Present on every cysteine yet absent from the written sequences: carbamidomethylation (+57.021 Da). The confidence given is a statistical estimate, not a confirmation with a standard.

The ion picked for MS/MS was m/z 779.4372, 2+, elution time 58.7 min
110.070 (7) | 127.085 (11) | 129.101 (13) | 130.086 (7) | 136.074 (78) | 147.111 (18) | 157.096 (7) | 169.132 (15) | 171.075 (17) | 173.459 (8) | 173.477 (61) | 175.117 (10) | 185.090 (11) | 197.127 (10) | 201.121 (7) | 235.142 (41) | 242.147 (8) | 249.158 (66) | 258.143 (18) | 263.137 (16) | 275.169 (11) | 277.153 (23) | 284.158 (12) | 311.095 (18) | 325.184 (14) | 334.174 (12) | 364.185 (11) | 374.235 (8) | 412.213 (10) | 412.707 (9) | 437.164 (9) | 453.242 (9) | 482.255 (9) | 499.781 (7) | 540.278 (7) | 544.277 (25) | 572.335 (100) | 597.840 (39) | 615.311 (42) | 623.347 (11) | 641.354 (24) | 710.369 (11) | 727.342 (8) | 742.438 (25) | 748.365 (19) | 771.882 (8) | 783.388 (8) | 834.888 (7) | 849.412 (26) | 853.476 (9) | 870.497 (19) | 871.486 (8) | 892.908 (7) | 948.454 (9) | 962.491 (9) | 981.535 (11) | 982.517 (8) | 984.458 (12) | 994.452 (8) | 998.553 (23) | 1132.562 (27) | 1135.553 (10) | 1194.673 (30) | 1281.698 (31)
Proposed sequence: YISPVQQGIPTVQK
Match probability: 0.99
Close rivals: none
Chemical formula: C71H116N18O21; Monoisotopic mass: 1556.8562 Da; Mass error: +2.3 ppm; Backbone bonds with an ion: 9 of 13; Residues whose order the peaks leave open: Y1-I2, P4-V5, G8-I9, P10-T11
Peak identities:
ion	m/z
y1 +K	147.111
y2 +Q	275.169
y3 +V	374.235
y5 +PT	572.335
y7 +GI	742.438
y8 +Q	870.497
y9 +Q	998.553
y9++	499.781
y11 +PV	1194.673
y11++	597.840
y12 +S	1281.698
y12++	641.354
b2 +YI	277.153
b3 +S	364.185
y1-H2O	129.101
y1-NH3	130.086
y2-NH3	258.143
y8-NH3	853.476
y9-NH3	981.535
a2	249.158
SP-CO internal	157.096
PV-CO internal	169.132
SP internal	185.090
PV internal	197.127
IS internal	201.121
SPV internal	284.158
PVQ internal	325.184
SPVQ internal	412.213
PVQQ internal	453.242
PVQQGI internal	623.347
immonium Y	136.074

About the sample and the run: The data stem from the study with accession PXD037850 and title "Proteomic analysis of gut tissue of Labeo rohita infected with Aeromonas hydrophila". Source organism: Labeo rohita. Conditions of this sample: material: intestine tissue; treatment: vehicle (PBS injection); time: 48 hours post infection. Proteins were subjected to digestion with trypsin. Instrument: Orbitrap Fusion (fragmentation by HCD).